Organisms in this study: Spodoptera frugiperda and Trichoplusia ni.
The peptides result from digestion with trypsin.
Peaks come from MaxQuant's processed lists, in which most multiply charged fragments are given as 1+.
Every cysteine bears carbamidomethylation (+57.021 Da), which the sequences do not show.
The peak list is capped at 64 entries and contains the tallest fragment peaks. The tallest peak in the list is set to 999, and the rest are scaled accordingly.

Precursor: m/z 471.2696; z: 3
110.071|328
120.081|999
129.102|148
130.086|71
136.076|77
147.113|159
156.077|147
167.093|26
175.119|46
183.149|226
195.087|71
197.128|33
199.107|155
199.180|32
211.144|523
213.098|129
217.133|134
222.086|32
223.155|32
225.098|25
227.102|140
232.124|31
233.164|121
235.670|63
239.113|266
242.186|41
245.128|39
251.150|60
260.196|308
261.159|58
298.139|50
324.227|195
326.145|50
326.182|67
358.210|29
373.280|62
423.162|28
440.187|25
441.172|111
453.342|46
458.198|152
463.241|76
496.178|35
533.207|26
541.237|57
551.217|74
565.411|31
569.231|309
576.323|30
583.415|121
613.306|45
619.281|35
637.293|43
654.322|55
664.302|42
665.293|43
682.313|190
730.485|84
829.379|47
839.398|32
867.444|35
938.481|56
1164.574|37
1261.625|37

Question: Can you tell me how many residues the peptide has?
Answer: Residue count: 12.

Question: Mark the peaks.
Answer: 147.113 (y(1)+ +K); 260.196 (y(2)+ +I); 373.280 (y(3)+ +L); 235.670 (y(4)++ +P); 583.415 (y(5)+ +I); 730.485 (y(6)+ +F); 239.113 (b(2)+ +TH); 326.145 (b(3)+ +S); 441.172 (b(4)+ +D); 569.231 (b(5)+ +Q); 682.313 (b(6)+ +L); 829.379 (b(7)+ +F); 129.102 (y(1)-H2O+); 130.086 (y(1)-NH3+); 242.186 (y(2)-H2O+); 423.162 (b(4)-H2O+); 551.217 (b(5)-H2O+); 664.302 (b(6)-H2O+); 665.293 (b(6)-NH3+); 541.237 (a(5)+); 654.322 (a(6)+); 183.149 (internal IP-CO); 211.144 (internal IP); 225.098 (internal HS); 233.164 (internal LF-CO); 261.159 (internal LF); 324.227 (internal IPL); 358.210 (internal FIP); 110.071 (H immonium); 120.081 (F immonium)

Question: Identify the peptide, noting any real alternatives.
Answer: THSDQLFIPLIK, probability 99%

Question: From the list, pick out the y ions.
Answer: y1, y2, y3, y4, y5 and y6.